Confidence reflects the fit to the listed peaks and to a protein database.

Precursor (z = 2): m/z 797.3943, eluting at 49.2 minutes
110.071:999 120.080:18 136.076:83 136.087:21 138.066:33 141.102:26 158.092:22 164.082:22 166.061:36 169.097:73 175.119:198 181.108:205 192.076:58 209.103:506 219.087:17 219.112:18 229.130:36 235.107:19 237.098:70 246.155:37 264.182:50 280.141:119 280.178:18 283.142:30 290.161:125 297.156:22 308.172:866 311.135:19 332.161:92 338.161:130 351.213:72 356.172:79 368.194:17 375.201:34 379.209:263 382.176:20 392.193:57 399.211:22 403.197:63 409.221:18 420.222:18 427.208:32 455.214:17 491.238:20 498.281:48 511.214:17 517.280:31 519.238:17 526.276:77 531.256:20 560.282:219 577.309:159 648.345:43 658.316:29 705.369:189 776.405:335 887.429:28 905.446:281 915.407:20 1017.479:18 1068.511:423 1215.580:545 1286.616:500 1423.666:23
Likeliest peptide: VAHAFYEAGAPAYAR
Conf.: firm, 99%
Mods: none | Bonds covered: 12 of 14 | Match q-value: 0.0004 | Order not fixed by the main ion series: V1-A2, P11-A12
What each peak is:
110.071 999 imm(H)
120.080 18 imm(F)
136.076 83 imm(Y)
136.087 21 ?
138.066 33 ?
141.102 26 int. AP-CO
158.092 22 y1-NH3+
164.082 22 ?
166.061 36 ?
169.097 73 int. AP
175.119 198 y1+
181.108 205 int. AH-CO
192.076 58 ?
209.103 506 int. AH
219.087 17 ?
219.112 18 int. AF
229.130 36 y2-NH3+
235.107 19 int. AY
237.098 70 ?
246.155 37 y2+
264.182 50 ?
280.141 119 int. AHA
280.178 18 a3+
283.142 30 ?
290.161 125 b3-H2O+
297.156 22 int. AGAP
308.172 866 b3+
311.135 19 ?
332.161 92 int. PAY
338.161 130 ?
351.213 72 a4+
356.172 79 int. HAF
368.194 17 ?
375.201 34 ?
379.209 263 b4+
382.176 20 int. AFY
392.193 57 y3-NH3+
399.211 22 ?
403.197 63 int. APAY
409.221 18 y3+
420.222 18 ?
427.208 32 int. AHAF
455.214 17 ?
491.238 20 ?
498.281 48 a5+
511.214 17 ?
517.280 31 ?
519.238 17 int. HAFY
526.276 77 b5+
531.256 20 ?
560.282 219 y5-NH3+
577.309 159 y5+
648.345 43 y6+
658.316 29 ?
705.369 189 y7+
776.405 335 y8+
887.429 28 y9-H2O+
905.446 281 y9+
915.407 20 ?
1017.479 18 b10+
1068.511 423 y10+
1215.580 545 y11+
1286.616 500 y12+
1423.666 23 y13+

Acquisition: The sample was prepared from Haloferax volcanii. Experimental condition: material: cytoplasmic extract, nickel affinity eluate; extract: His6-tag co-affinity isolation, tryptic digest. Proteins were proteolysed with trypsin. For these measurements the instrument was LTQ Orbitrap Velos and fragmentation was done by HCD.